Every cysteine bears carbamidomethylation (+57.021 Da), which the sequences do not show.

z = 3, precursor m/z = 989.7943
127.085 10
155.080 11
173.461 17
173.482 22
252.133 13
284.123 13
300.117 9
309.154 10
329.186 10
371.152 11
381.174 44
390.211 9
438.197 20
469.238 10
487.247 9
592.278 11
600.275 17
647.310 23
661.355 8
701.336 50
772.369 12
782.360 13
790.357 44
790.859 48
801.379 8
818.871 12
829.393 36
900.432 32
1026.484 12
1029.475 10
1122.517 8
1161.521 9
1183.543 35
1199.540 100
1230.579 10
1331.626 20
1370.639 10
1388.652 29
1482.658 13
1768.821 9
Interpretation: GPPGPPGSPGPQGFTGPPGEP[+15.9949]GEAGAP[+15.9949]GAMGPR
P(correct): 55%
Could also be: GPPGPPGSPGPQGFTGPPGEP[+15.9949]GEAGAPGAM[+15.9949]GPR [10%]; GPPGPPGSPGPQGFTGPP[+15.9949]GEPGEAGAP[+15.9949]GAMGPR [5%]
Precursor neutral mass: 2966.361 Da
Ions assigned (best match):
- 127.09: a2
- 155.08: b2
- 252.13: b3
- 284.12: internal PGE
- 300.12: internal GEP[+15.9949]
- 309.15: b4
- 371.15: internal P[+15.9949]GEA
- 381.17: internal PPGE
- 600.28: y13 2+
- 647.31: b8
- 701.34: y7
- 772.37: y8
- 790.36: y17 2+
- 790.86: y17 2+ iso1
- 801.38: b10
- 818.87: y18 2+
- 829.39: y9
- 900.43: y10
- 1026.48: b12
- 1029.48: y11
- 1199.54: y13
- 1230.58: b14
- 1331.63: b15
- 1370.64: b16-H2O
- 1388.65: b16
- 1482.66: y16
- 1768.82: b20

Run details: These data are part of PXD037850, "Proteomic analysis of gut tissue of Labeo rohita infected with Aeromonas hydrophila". The sample analysed here came from Labeo rohita. Recorded for this sample: material: intestine tissue; treatment: vehicle (PBS injection); time: 48 hours post infection. The sample was digested using trypsin. The spectra come from Orbitrap Fusion, and fragmentation was by HCD.